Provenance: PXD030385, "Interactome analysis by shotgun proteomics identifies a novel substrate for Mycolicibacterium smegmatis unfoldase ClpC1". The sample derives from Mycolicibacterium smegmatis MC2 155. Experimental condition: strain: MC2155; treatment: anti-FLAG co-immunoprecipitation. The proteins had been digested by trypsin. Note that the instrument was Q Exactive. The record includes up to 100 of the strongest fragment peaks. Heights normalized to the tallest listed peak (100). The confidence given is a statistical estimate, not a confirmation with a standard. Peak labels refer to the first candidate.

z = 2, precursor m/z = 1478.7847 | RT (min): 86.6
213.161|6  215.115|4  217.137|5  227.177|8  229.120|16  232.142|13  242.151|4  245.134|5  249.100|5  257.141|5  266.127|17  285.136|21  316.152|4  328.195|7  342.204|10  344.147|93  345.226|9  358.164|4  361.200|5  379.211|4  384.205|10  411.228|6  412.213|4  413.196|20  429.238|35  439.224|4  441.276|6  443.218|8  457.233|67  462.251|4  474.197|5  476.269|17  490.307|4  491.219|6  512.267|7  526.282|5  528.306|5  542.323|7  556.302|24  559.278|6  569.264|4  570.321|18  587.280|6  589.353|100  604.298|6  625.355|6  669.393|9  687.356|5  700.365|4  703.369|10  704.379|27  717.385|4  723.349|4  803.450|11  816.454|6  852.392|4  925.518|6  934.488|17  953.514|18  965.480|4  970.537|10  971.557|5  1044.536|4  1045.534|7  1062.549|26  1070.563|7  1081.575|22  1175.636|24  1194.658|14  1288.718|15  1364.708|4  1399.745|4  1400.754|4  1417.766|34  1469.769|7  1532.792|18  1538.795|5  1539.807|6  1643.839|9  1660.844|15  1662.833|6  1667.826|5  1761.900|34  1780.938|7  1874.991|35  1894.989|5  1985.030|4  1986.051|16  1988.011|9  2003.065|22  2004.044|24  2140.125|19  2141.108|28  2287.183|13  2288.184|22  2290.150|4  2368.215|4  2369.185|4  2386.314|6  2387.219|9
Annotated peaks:
int. IV	213.161
y2-NH3	215.115
int. LM-CO	217.137
int. II	227.177
b2	229.120
y2	232.142
int. QL	242.151
int. LM	245.134
int. FH-CO	257.141
int. HQ	266.127
int. FH	285.136
a3	316.152
int. DII	342.204
b3	344.147
y3	345.226
int. DEI	358.164
int. HQL	379.211
int. VFH	384.205
int. FHQ	413.196
a4	429.238
b4-H2O	439.224
int. DIIV	441.276
b4	457.233
y4	476.269
int. VFHQ	512.267
int. FHQL	526.282
a5	542.323
b5	570.321
y5	589.353
b6	669.393
y6-NH3	687.356
y6	704.379
y7	803.450
b7	816.454
a8	925.518
y8	934.488
b8	953.514
y9-H2O	1044.536
y9-NH3	1045.534
y9	1062.549
y18++	1070.563
b9	1081.575
y10	1175.636
b10	1194.658
y11	1288.718
y12-H2O	1399.745
y12-H2O M+1	1400.754
y12	1417.766
prec-NH3++	1469.769
y13	1532.792
b13	1538.795
b13 M+1	1539.807
y14-NH3	1643.839
y14	1660.844
b14	1667.826
y15	1761.900
b15	1780.938
y16	1874.991
y17-H2O	1985.030
y17	2003.065
b17-H2O	2004.044
y18	2140.125
y19	2287.183
y19 M+1	2288.184
y20-H2O	2368.215
Suggested sequence: IDDIIVFHQLTQDEIIQMVDLMIGR selected as M+1
How sure: almost certain, 99%
Runners-up: none
Elemental formula: C131H215N33O40S2
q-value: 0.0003
Protein: ATP-dependent Clp protease ATP-binding subunit ClpC1 (clpC1, A0R574)
Position in protein: 713-737